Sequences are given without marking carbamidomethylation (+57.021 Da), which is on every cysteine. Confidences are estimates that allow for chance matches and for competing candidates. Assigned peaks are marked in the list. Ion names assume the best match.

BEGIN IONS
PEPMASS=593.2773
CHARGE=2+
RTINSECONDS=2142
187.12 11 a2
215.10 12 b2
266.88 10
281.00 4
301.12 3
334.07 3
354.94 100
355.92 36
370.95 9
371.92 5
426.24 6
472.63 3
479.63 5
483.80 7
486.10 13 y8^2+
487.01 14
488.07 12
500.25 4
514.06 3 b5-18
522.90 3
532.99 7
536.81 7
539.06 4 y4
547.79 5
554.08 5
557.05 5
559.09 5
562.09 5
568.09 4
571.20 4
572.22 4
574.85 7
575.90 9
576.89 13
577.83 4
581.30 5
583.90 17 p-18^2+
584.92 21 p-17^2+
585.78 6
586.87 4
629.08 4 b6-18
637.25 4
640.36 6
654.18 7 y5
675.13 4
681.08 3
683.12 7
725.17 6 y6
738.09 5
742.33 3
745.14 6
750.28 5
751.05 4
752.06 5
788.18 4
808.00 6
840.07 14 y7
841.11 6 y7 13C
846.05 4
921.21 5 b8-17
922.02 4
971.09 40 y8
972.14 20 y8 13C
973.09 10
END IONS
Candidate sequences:
1. TLMDADQYTK 0.98
PTMs: none
Formula: C50H80N12O19S
Bonds covered: 5 of 9
Observed mass: 1184.540 Da

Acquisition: Enzyme: trypsin. Tandem mass spectra were obtained by CID. Fragment tolerance: 0.5 m/z.